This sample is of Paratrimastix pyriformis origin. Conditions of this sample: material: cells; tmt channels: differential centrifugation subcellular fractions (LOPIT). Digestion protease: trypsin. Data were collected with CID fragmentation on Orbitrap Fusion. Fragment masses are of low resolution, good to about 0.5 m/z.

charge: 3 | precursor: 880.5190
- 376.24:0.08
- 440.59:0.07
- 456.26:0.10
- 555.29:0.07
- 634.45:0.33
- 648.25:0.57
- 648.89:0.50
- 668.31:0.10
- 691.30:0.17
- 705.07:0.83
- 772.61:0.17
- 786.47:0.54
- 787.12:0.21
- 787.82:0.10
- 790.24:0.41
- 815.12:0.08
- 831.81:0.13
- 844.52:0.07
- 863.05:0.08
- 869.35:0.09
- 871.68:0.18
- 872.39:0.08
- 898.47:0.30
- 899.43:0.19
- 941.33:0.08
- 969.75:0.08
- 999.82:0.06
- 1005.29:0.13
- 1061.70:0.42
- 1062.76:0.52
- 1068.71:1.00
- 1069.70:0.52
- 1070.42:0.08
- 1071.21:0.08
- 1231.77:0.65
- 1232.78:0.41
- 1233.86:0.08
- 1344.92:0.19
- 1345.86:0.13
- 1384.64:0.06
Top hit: (+229.16)-LLVLTEYPHLYPVLLETGALR
Assignment confidence: high
Other possibilities: -
Modifications: a TMT 6/10/11-plex tag on the N-terminus | Calculated monoisotopic mass: 2638.5301 Da | Intensity explained: 68% | Backbone bonds with an ion: 10 of 20 | Source protein: ARM repeat superfamily protein (PAPYR_868, A0ABQ8UY07) | Location: 152-172 | Organism: Paratrimastix pyriformis | Residues whose order the peaks leave open: L1-L2, T5-E6, P8-H9, P12-V13, L15-R21
What each peak is: y8 = 872.39; y10 = 1068.71; y11 = 1231.77; y12 = 1344.92; y14++ = 790.24; y15++ = 871.68; b2 = 456.26; b3 = 555.29; b4 = 668.31; b6 = 898.47; b7 = 1061.70; b9++ = 648.25; b10++ = 705.07; b11++ = 786.47; b14++ = 941.33; b6 M+1 = 899.43; y10 M+1 = 1069.70; y11 M+1 = 1232.78; y12 M+1 = 1345.86